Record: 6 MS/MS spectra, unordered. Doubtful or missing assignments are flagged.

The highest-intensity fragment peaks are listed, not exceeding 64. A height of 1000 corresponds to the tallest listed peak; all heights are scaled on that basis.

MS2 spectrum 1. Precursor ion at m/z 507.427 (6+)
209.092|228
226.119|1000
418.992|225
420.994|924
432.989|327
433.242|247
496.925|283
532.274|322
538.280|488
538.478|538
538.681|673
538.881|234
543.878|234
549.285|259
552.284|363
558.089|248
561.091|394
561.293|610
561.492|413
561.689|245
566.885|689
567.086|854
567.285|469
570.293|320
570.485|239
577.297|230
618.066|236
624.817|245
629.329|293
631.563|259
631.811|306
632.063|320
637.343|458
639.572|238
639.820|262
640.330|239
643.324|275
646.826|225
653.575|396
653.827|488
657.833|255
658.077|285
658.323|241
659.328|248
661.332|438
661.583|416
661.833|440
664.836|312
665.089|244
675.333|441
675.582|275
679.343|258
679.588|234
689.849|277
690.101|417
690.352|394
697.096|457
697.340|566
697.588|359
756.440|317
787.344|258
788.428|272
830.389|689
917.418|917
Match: not identified

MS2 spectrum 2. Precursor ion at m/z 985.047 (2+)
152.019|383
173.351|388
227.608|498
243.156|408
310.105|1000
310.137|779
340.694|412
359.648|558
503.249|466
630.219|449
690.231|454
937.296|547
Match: unassigned

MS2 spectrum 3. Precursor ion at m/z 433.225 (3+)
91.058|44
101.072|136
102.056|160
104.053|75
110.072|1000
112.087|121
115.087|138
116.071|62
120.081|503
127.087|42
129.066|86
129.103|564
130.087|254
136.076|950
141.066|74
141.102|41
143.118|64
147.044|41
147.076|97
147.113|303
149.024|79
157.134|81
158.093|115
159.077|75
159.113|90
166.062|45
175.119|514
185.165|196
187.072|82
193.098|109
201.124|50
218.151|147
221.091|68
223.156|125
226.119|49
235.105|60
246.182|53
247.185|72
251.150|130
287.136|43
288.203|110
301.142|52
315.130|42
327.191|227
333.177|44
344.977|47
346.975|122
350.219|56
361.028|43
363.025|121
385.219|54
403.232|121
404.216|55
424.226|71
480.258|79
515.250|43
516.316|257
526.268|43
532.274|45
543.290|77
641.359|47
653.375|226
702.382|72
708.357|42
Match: no confident match

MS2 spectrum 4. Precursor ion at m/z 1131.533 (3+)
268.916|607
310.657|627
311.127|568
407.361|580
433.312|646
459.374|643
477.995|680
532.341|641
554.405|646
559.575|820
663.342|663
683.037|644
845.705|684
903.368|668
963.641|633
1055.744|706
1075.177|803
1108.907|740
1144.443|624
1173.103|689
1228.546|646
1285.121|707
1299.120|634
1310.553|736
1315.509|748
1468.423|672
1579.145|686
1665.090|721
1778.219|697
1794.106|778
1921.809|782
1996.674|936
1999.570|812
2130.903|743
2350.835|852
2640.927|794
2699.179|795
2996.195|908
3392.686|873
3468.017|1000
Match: no reliable match

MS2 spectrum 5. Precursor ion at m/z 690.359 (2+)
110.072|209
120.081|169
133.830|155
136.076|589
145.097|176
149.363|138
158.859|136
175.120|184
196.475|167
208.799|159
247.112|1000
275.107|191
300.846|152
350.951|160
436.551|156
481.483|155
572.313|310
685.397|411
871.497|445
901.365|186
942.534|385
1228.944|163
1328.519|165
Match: not identified

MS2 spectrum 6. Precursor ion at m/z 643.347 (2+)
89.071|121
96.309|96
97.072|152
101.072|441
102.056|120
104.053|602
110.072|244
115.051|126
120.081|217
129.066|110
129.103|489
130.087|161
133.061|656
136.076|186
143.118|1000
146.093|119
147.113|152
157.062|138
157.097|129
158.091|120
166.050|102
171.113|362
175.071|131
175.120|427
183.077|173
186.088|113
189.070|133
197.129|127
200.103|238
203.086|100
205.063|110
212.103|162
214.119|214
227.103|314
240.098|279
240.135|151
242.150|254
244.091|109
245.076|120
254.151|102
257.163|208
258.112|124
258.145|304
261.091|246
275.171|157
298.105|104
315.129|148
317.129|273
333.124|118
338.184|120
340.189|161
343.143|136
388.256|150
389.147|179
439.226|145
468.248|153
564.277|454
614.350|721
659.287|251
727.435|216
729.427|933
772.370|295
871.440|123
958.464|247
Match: AVMEQIPEIQK (prob. 90%)
Mods: none
Calculated mass: 1284.6748 Da
Bonds covered: 6 of 10
Explained peaks: imm. Q (101.072) | imm. E (102.056) | imm. M (104.053) | y(1)-H2O (129.103) | y(1)-NH3 (130.087) | a(2) (143.118) | y(1) (147.113) | b(2) (171.113) | y(2)-H2O (257.163) | y(2)-NH3 (258.145) | y(2) (275.171) | IPE internal (340.189) | y(3) (388.256) | MEQ internal (389.147) | EQIP internal (468.248) | y(5) (614.350) | y(6) (727.435)

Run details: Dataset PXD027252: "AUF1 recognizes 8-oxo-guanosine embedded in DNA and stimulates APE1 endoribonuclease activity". The sample was taken from Homo sapiens. Sample conditions: treatment: bait: dsDNA with 8-oxo-riboG. The peptides result from digestion with trypsin. The peptide ions were fragmented by HCD; the mass spectrometer was Q Exactive.